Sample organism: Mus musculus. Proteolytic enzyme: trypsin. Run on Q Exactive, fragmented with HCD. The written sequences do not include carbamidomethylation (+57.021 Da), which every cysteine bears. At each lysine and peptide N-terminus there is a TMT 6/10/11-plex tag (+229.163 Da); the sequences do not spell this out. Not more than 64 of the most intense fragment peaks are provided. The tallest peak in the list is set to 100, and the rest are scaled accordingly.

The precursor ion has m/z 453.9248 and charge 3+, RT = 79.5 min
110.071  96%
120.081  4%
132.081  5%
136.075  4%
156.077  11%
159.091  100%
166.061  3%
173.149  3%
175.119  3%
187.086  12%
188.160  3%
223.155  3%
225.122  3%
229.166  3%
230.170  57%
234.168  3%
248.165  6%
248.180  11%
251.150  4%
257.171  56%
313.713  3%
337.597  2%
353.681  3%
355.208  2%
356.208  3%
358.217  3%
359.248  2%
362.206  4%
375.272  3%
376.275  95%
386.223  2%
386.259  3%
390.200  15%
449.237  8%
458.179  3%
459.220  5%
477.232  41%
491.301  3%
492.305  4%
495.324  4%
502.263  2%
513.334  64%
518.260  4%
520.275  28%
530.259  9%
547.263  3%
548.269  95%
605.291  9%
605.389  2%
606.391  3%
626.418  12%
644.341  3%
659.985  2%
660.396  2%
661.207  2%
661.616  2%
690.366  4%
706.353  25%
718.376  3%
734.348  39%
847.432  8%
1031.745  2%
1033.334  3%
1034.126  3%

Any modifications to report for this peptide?
Nope.

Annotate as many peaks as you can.
- y1, 376.275
- y2, 513.334
- y2++, 257.171
- y3, 626.418
- y3++, 313.713
- b1, 390.200
- b2, 477.232
- b3, 548.269
- b4, 734.348
- b5, 847.432
- y1-NH3, 359.248
- y2-H2O, 495.324
- b2-H2O, 459.220
- b3-H2O, 530.259
- a1, 362.206
- a2, 449.237
- a3, 520.275
- a4, 706.353
- int. LH-CO, 223.155
- int. LH, 251.150
- H immonium, 110.071
- W immonium, 159.091
- tag ion, 230.170

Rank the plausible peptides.
CSAWLHK
How sure: 99%

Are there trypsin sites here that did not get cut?
It has none.

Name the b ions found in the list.
b1, b2, b3, b4 and b5.

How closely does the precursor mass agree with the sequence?
Theory gives m/z 453.9251; the error is then -0.7 ppm.

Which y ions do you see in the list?
y1, y2 and y3.